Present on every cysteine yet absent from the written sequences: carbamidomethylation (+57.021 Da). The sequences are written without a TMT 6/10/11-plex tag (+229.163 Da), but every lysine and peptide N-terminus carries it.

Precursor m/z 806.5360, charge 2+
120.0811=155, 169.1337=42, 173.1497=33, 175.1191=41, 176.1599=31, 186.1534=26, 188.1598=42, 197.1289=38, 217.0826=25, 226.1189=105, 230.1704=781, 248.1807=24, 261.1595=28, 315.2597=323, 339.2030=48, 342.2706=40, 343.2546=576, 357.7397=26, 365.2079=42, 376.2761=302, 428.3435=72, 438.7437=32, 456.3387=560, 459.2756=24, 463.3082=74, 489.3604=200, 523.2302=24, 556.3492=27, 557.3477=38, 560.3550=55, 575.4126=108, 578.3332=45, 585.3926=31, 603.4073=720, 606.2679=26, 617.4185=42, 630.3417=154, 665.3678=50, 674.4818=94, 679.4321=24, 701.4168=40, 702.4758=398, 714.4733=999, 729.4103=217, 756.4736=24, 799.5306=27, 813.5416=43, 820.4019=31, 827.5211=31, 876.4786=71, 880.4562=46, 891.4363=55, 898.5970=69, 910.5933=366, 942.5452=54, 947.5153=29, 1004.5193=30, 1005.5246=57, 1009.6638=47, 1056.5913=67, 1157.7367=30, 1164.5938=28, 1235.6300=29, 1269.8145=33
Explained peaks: 376.2761 y(1) | 489.3604 y(2) | 617.4185 y(3) | 714.4733 y(4) | 813.5416 y(5) | 910.5933 y(6) | 1009.6638 y(7) | 1269.8145 y(9) | 343.2546 b(1) | 456.3387 b(2) | 603.4073 b(3) | 702.4758 b(4) | 799.5306 b(5) | 898.5970 b(6) | 585.3926 b(3)-H2O | 315.2597 a(1) | 428.3435 a(2) | 575.4126 a(3) | 674.4818 a(4) | 169.1337 internal VP-CO | 197.1289 internal VP | 226.1189 internal PQ | 261.1595 internal IF | 339.2030 internal PQL | 120.0811 immonium F | 230.1704 intact tag
Top hit: IIFVPVPQLK
Match probability: 99%
Modified residues: only the fixed ones
Theoretical neutral mass: 1611.0529 Da
Precursor mass error: +2.8 ppm
Matched intensity: 78%
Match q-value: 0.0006
Protein: Small ribosomal subunit protein eS7 (RPS7, P62081)
Location: 61-70
Measured neutral mass: 1611.057 Da
Peptide ends: one end was not made by the enzyme
Order not fixed by the main ion series: none

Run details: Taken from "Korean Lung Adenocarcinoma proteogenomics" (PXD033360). Sampled organism(s): Homo sapiens. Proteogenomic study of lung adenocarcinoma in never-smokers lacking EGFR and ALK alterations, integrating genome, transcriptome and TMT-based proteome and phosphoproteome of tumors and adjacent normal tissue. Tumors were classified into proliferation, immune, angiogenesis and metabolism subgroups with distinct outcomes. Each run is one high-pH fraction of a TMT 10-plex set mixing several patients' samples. Conditions of this sample: material: lung tissue; clinical group: never-smoker lung adenocarcinoma without EGFR or ALK alteration; extract: tryptic peptides, high-pH reversed-phase fraction, global proteome; fraction: 14. Protease used: trypsin. Spectra were recorded on Q Exactive using HCD fragmentation.